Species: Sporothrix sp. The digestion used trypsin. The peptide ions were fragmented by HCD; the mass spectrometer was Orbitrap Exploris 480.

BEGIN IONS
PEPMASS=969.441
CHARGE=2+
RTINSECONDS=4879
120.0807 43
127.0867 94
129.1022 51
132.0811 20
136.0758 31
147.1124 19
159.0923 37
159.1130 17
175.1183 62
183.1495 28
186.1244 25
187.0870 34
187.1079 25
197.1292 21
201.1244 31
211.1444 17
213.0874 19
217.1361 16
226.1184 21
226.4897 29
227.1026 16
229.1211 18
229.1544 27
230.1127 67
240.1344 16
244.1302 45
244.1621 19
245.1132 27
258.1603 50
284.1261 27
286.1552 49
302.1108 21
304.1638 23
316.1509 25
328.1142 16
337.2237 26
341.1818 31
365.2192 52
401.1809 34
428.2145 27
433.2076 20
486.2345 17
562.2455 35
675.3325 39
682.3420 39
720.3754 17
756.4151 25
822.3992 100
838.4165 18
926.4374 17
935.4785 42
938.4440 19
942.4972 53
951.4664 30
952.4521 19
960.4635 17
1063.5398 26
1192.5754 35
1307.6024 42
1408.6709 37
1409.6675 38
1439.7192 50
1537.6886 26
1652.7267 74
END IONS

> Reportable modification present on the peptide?
No modification to report.

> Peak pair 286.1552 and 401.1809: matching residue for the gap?
Difference 115.0257, in line with aspartate (D) (residue mass 115.0269).

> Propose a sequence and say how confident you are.
VWDETDEQIFLEEER
Confidence in the match: 0.99

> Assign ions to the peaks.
{"imm(F)": 120.0807, "imm(W)": 159.0923, "y(1)": 175.1183, "a(2)": 258.1603, "b(2)": 286.1552, "y(2)": 304.1638, "b(3)": 401.1809, "y(3)": 433.2076, "y(4)": 562.2455, "y(5)": 675.3325, "y(6)": 822.3992, "y(7)": 935.4785, "y(8)": 1063.5398, "y(9)": 1192.5754, "y(10)": 1307.6024, "y(11)": 1408.6709, "y(11) isotope": 1409.6675, "y(12)": 1537.6886, "y(13)": 1652.7267}

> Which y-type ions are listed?
y1, y2, y3, y4, y5, y6, y7, y8, y9, y10, y11, y12 and y13.

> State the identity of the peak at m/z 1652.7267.
m/z 1652.7267 is identified as y(13), representing the last 13 residues (DETDEQIFLEEER), charge 1+.